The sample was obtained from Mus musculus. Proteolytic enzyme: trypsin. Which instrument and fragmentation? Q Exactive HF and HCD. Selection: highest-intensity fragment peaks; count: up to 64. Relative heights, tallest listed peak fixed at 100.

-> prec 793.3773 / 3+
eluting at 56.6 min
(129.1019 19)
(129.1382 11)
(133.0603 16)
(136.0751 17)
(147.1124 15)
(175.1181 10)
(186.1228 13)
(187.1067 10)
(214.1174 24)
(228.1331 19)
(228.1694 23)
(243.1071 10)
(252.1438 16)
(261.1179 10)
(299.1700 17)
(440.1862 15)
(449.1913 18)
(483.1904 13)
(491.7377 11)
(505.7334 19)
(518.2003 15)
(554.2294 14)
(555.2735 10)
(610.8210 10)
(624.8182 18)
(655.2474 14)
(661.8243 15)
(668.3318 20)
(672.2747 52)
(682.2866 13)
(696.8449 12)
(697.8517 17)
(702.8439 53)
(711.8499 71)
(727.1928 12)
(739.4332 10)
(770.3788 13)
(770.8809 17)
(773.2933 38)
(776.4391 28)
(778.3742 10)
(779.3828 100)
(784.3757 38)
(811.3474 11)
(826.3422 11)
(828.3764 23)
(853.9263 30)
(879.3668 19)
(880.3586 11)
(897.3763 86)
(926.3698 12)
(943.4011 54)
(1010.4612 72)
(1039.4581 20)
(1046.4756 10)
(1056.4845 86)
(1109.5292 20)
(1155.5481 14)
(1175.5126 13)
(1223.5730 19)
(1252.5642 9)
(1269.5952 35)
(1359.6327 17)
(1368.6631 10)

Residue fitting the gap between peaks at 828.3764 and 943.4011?
The gap is 115.0247, which matches aspartate (D), residue mass 115.0269.

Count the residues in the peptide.
23 residues in total.

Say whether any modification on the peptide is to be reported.
Yes. Reportable: carbamidomethylation on C21.

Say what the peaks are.
  1056.4845 y9
  897.3763 b10
  1010.4612 b11
  943.4011 y8
  672.2747 y6
  1269.5952 y11
  853.9263 b17^2
  214.1174 VN internal
  828.3764 y7
  1039.4581 y9-NH3
  1109.5292 b12
  1223.5730 b13
  879.3668 b10-H2O
  505.7334 b11^2
  449.1913 b10^2
  133.0603 y1
  518.2003 y4
  661.8243 b14^2
  440.1862 b10-H2O^2
  1155.5481 y10
  554.2294 b6
  655.2474 y6-NH3
  186.1228 VN-CO internal
  682.2866 b7
  483.1904 b5
  926.3698 y8-NH3
  880.3586 b10-NH3
  811.3474 y7-NH3
  826.3422 b9
  1368.6631 y12
  243.1071 y2-H2O
  555.2735 b12^2
  261.1179 y2
  1252.5642 y11-NH3

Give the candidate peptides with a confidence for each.
- NSSGHAQGSAIVNVLDRPGPC[Carbamidomethyl]QN - almost certain, 99%

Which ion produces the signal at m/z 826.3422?
The m/z 826.3422 peak is b9, meaning the first 9 residues (NSSGHAQGS), charge 1+.

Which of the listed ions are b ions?
b5, b6, b7, b9, b10, b11, b12, b13, b14 and b17.

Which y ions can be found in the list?
y1, y2, y4, y6, y7, y8, y9, y10, y11 and y12.

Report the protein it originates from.
Titin (Ttn, A2ASS6), residues 19774 to 19796.